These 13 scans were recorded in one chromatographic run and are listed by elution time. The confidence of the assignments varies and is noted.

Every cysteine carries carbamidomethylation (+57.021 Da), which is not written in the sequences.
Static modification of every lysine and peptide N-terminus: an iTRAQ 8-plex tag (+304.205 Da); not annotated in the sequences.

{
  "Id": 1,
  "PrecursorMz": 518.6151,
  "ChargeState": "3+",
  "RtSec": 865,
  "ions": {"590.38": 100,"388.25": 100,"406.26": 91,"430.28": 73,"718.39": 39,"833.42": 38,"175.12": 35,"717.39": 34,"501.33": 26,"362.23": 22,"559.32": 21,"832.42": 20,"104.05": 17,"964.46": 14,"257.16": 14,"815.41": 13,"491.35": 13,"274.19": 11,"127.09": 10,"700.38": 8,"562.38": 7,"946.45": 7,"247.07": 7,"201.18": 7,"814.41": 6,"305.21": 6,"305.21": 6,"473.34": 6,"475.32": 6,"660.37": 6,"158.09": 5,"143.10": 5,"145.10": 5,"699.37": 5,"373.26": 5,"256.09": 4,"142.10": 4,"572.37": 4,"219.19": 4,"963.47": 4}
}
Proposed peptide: TIAMDGTEGVVR via the M+1 peak
Confidence in the match: 90%
Modifications: only the fixed ones
Bonds covered: 10 of 11
Measured neutral mass: 1552.823 Da (M+1 peak)
Ion assignments: 175.12 is y1, 274.19 is y2, 373.26 is y3, 430.28 is y4, 559.32 is y5, 660.37 is y6, 717.39 is y7, 832.42 is y8, 963.47 is y9, 406.26 is b1, 590.38 is b3, 158.09 is y1-NH3, 257.16 is y2-NH3, 699.37 is y7-H2O, 814.41 is y8-H2O, 501.33 is b2-H2O, 572.37 is b3-H2O, 491.35 is a2, 562.38 is a3, 247.07 is int. MD, 104.05 is imm M, 305.21 is intact tag, 700.38 is y7-H2O isotope, 718.39 is y7 isotope, 815.41 is y8-H2O isotope, 833.42 is y8 isotope, 964.46 is y9 isotope

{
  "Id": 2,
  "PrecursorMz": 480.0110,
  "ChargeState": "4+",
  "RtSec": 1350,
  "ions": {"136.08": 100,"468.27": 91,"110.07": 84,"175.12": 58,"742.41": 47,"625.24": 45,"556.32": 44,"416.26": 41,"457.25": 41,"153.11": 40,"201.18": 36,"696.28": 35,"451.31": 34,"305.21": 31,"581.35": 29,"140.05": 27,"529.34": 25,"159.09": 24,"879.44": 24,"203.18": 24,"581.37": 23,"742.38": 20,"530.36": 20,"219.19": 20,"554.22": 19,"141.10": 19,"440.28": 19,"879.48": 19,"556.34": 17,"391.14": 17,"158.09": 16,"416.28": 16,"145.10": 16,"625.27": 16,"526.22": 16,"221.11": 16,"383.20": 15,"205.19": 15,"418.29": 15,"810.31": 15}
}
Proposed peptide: YLINTEHWVGPQR
Confidence in the match: 99%
Modifications: only the fixed ones
Precursor error: -3.3 ppm
Bonds covered: 7 of 12
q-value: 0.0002
Species: Arachis hypogaea
Measured neutral mass: 1916.015 Da
Ion assignments: 175.12 is y1, 457.25 is y4, 556.32 is y5, 742.41 is y6, 879.48 is y7, 468.27 is b1, 581.35 is b2, 158.09 is y1-NH3, 383.20 is y3-NH3, 440.28 is a1, 110.07 is imm H, 136.08 is imm Y, 159.09 is imm W, 305.21 is intact tag

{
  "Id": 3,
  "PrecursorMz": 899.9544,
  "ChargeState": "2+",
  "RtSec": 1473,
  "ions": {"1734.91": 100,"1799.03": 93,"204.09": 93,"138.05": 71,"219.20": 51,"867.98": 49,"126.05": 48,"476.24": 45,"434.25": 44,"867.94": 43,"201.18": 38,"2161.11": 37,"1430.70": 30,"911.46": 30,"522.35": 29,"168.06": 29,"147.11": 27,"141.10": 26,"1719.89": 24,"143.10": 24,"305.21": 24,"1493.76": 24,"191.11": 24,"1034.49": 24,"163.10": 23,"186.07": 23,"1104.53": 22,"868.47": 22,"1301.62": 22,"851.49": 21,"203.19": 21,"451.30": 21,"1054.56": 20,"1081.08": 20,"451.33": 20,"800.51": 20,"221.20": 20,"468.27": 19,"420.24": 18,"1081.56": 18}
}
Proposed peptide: EM[Oxidation]LAGAALMDEATR
Confidence in the match: 60%
Measured neutral mass: 1797.894 Da
Ion assignments: 476.24 is y4, 1034.49 is y10, 434.25 is b1, 305.21 is intact tag

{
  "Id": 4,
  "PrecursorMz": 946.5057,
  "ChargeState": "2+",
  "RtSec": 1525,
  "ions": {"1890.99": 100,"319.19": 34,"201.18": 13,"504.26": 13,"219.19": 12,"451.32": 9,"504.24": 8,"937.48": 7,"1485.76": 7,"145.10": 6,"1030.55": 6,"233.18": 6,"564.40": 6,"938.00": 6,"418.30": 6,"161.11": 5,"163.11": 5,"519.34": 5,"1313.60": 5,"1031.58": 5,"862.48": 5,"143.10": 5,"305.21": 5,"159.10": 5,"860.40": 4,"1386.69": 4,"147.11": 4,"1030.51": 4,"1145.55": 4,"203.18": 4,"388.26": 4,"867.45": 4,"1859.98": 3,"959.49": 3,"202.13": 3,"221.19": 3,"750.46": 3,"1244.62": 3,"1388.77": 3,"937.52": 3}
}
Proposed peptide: TLEVDAVIGADGANSR
Confidence in the match: 90%
Modifications: only the fixed ones
Precursor error: +0.8 ppm
Bonds covered: 6 of 15
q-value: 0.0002
Measured neutral mass: 1890.997 Da
Ion assignments: 504.26 is y5, 959.49 is y10, 1030.55 is y11, 1145.55 is y12, 1244.62 is y13, 519.34 is b2, 862.48 is b5, 1388.77 is b11, 937.52 is prec-H2O^2+, 938.00 is prec-NH3^2+

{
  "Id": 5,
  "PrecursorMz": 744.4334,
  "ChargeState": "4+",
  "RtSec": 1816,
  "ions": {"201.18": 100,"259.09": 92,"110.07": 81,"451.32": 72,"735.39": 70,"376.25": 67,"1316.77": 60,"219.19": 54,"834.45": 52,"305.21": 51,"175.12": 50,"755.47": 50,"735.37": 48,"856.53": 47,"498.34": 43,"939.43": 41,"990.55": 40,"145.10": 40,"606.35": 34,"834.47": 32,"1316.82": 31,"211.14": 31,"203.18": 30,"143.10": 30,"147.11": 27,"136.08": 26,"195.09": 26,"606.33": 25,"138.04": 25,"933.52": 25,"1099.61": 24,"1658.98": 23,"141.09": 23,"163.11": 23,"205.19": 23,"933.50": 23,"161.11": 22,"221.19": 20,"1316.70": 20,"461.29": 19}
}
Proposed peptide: ATEEVVGHVKPYSITGSLPLIR
Confidence in the match: 99%
Modifications: only the fixed ones
Precursor error: -2.3 ppm
Bonds covered: 11 of 21
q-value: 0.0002
Species: Arachis hypogaea
Measured neutral mass: 2973.704 Da
Ion assignments: 175.12 is y1, 498.34 is y4, 755.47 is y7, 856.53 is y8, 1316.77 is y12, 376.25 is b1, 606.35 is b3, 735.39 is b4, 834.45 is b5, 933.52 is b6, 990.55 is b7, 1658.98 is b10, 195.09 is int. GH, 259.09 is int. EE, 110.07 is imm H, 136.08 is imm Y

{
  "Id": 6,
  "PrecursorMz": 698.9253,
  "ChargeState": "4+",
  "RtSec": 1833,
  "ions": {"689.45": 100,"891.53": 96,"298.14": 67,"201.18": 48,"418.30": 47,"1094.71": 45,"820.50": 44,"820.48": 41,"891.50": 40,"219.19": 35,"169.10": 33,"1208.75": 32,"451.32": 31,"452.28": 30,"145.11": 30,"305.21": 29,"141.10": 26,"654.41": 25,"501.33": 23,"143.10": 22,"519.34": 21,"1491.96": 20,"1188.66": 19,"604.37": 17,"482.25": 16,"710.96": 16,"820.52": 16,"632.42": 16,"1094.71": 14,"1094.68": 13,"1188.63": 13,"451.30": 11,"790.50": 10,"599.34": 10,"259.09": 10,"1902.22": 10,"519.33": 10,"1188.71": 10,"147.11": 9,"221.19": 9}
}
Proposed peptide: ITIGMAPAELAIVNPNKK
Confidence in the match: 99%
Modifications: only the fixed ones
Precursor error: -1.5 ppm
Bonds covered: 13 of 17
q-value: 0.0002
Species: Arachis hypogaea
Measured neutral mass: 2791.672 Da
Ion assignments: 451.32 is y1, 1094.71 is y4, 1208.75 is y5, 654.41 is y6^2+, 710.96 is y7^2+, 1491.96 is y8, 418.30 is b1, 519.34 is b2, 632.42 is b3, 689.45 is b4, 820.50 is b5, 891.53 is b6, 1188.66 is b9, 501.33 is b2-H2O, 141.10 is int. AP-CO, 169.10 is int. AP, 298.14 is int. PAE, 305.21 is intact tag

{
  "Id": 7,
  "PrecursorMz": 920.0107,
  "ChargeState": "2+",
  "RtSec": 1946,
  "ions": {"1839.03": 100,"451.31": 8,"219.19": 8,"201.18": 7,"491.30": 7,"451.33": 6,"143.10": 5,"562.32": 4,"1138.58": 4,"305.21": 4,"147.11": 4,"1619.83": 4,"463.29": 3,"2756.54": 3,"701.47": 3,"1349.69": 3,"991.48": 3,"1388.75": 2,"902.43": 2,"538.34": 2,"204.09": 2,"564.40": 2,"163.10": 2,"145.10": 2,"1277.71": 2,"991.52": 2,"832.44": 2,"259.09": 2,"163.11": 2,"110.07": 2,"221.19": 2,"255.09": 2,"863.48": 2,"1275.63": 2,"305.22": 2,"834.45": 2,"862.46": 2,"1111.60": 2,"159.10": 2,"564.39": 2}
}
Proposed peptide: WANWEFHLK
Confidence in the match: 90%
Modifications: only the fixed ones
Precursor error: -1.1 ppm
Bonds covered: 5 of 8
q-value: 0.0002
Measured neutral mass: 1838.007 Da
Ion assignments: 564.40 is y2, 701.47 is y3, 1277.71 is y7, 491.30 is b1, 862.46 is b4, 1138.58 is b6, 1275.63 is b7, 1839.03 is prec, 110.07 is imm H, 305.22 is intact tag

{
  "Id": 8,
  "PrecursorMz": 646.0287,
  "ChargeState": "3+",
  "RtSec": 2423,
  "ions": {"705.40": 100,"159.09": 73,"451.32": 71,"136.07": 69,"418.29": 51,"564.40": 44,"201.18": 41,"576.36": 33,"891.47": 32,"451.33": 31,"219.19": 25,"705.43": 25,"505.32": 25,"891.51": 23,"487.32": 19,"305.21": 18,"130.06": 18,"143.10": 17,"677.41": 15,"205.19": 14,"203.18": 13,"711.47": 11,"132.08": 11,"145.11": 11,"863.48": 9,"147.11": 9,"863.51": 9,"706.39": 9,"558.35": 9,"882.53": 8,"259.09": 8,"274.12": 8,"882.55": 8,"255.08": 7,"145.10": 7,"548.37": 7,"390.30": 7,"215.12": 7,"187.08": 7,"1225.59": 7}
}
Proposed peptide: LSAEWYGNFLK
Confidence in the match: 99%
Modifications: only the fixed ones
Precursor error: -3.8 ppm
Bonds covered: 9 of 10
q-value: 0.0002
Measured neutral mass: 1935.064 Da
Ion assignments: 451.32 is y1, 564.40 is y2, 711.47 is y3, 882.53 is y5, 418.29 is b1, 505.32 is b2, 576.36 is b3, 705.40 is b4, 891.47 is b5, 487.32 is b2-H2O, 558.35 is b3-H2O, 390.30 is a1, 548.37 is a3, 677.41 is a4, 863.48 is a5, 136.07 is imm Y, 159.09 is imm W, 305.21 is intact tag

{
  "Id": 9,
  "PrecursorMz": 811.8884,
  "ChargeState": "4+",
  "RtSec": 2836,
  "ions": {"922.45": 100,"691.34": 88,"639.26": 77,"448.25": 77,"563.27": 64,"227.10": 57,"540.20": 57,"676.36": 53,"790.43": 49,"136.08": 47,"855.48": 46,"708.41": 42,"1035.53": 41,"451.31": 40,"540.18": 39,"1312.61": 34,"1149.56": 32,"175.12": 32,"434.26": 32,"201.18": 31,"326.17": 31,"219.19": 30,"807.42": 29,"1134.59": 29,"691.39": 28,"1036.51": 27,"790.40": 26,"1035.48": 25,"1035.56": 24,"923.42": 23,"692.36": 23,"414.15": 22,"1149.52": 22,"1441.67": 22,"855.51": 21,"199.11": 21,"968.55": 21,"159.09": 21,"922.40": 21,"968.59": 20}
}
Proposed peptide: EQEVMNNYEVQTDPEVLDMLDTATR
Confidence in the match: 99%
Modifications: only the fixed ones
Precursor error: +0.8 ppm
Bonds covered: 14 of 24
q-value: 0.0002
Measured neutral mass: 3243.524 Da
Ion assignments: 175.12 is y1, 448.25 is y4, 563.27 is y5, 676.36 is y6, 807.42 is y7, 922.45 is y8, 1134.59 is y10, 434.26 is b1, 691.34 is b3, 790.43 is b4, 1035.53 is b6, 1149.56 is b7, 1312.61 is b8, 1441.67 is b9, 199.11 is int. PE-CO, 227.10 is int. PE, 326.17 is int. PEV, 136.08 is imm Y

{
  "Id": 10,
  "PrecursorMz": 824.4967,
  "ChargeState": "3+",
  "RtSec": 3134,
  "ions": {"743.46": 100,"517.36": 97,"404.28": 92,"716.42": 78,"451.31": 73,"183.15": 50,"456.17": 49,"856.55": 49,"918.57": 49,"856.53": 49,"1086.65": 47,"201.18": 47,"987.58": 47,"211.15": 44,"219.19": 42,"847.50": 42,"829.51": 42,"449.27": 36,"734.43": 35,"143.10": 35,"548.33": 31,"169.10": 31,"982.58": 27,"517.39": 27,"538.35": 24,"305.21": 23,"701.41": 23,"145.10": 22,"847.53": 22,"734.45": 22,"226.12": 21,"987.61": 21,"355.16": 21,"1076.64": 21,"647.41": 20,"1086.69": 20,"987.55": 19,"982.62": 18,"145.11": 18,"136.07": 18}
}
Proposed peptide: LITIRNADTIAVIHQGK
Confidence in the match: 25%
Lower-ranked matches: SLAVSRQEVPEKSK via the M+1 peak [25%]
More than one sequence is compatible with the scan.
Measured neutral mass: 2470.468 Da
Ion assignments for the leading candidate: 451.31 is y1, 1086.69 is b7, 918.57 is b14^2+, 982.58 is b15^2+

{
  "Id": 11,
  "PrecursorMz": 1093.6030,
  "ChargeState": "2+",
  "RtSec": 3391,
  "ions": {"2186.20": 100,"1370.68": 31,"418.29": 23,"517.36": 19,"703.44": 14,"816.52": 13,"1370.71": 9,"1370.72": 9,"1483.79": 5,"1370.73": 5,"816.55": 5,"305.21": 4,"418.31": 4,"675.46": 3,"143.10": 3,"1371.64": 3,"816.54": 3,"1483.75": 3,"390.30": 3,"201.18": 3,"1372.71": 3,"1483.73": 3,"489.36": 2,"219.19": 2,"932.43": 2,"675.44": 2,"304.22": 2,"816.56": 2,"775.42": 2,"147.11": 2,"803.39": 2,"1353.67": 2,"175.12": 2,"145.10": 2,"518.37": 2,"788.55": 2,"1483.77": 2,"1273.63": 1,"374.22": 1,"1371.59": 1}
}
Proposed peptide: IVWIPIVEEWNEQAR
Confidence in the match: 99%
Modifications: only the fixed ones
Precursor error: +3.5 ppm
Bonds covered: 9 of 14
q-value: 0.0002
Measured neutral mass: 2185.191 Da
Ion assignments: 175.12 is y1, 374.22 is y3, 803.39 is y6, 932.43 is y7, 1273.63 is y10, 1370.68 is y11, 1483.75 is y12, 418.29 is b1, 517.36 is b2, 703.44 is b3, 816.52 is b4, 1353.67 is y11-NH3, 390.30 is a1, 489.36 is a2, 675.44 is a3, 2186.20 is prec, 305.21 is intact tag

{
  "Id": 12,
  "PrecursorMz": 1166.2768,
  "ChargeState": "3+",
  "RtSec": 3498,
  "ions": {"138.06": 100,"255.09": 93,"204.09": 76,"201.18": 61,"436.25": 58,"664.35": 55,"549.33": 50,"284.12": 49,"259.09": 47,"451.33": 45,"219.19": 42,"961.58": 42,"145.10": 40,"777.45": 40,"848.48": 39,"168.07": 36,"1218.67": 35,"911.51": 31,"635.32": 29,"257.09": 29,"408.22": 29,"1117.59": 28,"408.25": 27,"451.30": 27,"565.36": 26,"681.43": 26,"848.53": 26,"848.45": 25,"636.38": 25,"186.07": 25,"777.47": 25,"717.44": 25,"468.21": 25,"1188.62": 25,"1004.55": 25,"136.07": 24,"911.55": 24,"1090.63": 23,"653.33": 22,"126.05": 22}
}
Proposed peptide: MILDAIEQVGGIYVVTADHGNAEDMVK
Confidence in the match: 90%
Modifications: only the fixed ones
Precursor error: -3.4 ppm
Bonds covered: 7 of 26
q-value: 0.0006
Measured neutral mass: 3495.809 Da
Ion assignments: 681.43 is y3, 436.25 is b1, 549.33 is b2, 777.45 is b4, 848.48 is b5, 961.58 is b6, 1218.67 is b8, 408.25 is a1, 136.07 is imm Y

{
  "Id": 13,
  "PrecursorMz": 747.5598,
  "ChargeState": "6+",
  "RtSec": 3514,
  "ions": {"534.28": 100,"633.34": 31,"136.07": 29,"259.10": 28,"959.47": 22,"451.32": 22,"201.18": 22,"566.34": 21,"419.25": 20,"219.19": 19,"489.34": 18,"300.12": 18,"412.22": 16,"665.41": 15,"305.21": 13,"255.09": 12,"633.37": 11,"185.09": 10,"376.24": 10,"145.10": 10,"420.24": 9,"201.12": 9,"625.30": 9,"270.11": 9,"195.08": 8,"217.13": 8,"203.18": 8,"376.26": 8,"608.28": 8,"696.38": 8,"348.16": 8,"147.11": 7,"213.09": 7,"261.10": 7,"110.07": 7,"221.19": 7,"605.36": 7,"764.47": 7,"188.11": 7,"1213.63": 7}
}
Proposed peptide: NDVPDGGLANVAATVMNLHGFVAPSDYETTLIEVVDK
Confidence in the match: 60%
Measured neutral mass: 4479.315 Da
Ion assignments: 451.32 is y1, 566.34 is y2, 665.41 is y3, 764.47 is y4, 419.25 is b1, 534.28 is b2, 959.47 is b7, 605.36 is a3, 185.09 is int. PS, 201.12 is int. TV, 213.09 is int. PD, 270.11 is int. PDG, 300.12 is int. PSD, 110.07 is imm H, 136.07 is imm Y, 305.21 is intact tag

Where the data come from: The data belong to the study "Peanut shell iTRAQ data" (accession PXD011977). The biological source of the sample is Arachis hypogaea. The peptides result from digestion with trypsin. The measurements were made on TripleTOF 5600.